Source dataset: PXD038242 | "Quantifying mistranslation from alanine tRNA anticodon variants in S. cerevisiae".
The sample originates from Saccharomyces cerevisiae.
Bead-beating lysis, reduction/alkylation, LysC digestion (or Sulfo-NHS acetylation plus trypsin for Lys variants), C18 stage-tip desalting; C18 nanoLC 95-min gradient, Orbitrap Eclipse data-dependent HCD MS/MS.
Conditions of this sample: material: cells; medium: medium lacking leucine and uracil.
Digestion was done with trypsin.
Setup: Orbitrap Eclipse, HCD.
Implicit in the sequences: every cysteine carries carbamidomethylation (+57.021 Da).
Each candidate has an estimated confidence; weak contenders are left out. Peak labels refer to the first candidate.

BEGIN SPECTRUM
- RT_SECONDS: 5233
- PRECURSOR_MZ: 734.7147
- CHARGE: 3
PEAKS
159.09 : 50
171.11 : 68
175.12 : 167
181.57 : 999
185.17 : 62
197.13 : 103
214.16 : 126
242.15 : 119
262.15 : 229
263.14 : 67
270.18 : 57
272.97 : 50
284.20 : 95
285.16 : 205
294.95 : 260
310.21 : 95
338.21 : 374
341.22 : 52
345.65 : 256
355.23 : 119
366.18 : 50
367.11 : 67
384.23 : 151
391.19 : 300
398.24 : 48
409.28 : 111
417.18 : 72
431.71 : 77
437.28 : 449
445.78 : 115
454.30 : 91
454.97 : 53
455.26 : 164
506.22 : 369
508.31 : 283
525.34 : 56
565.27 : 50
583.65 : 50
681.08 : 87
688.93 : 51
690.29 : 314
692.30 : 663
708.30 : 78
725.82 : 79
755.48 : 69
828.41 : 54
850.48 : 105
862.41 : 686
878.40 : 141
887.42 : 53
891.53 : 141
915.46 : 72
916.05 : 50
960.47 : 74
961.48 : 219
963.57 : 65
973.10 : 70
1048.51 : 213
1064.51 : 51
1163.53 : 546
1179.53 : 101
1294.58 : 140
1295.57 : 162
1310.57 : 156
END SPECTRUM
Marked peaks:
159.09  immonium W
171.11  VA internal
175.12  y1
214.16  a2
242.15  b2
262.15  y2
270.18  VK(ac) internal
284.20  IVA internal
285.16  NK(ac) internal
338.21  b3-17
355.23  b3
384.23  VNK(ac) internal
391.19  y3
417.18  K(ac)MD internal
431.71  y6^2+
437.28  b4-17
445.78  b8-18^2+
454.30  b4
455.26  AVNK(ac) internal
506.22  y4
508.31  b5-17
525.34  b5
692.30  y5
862.41  y6
891.53  b8-17
915.46  y15-18^2+
961.48  y7
1048.51  y8
1163.53  y9
1294.58  y10
1295.57  y10 isotope
Match: QLIVAVNK(ac)MDSVK(ac)WDESR - 90%
Modifications: acetylation on K8 and acetylation on K13 | Calculated mass: 2201.1151 Da | Precursor error: +3.3 ppm | Share of listed intensity explained: 62% | Bond coverage: 14 of 17 | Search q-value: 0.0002 | Source protein: Elongation factor 1-alpha (TEF1, P02994) | Residues: 147-164 | Organism: Saccharomyces cerevisiae | Order not shown by the fragments: Q1-L2, V6-K8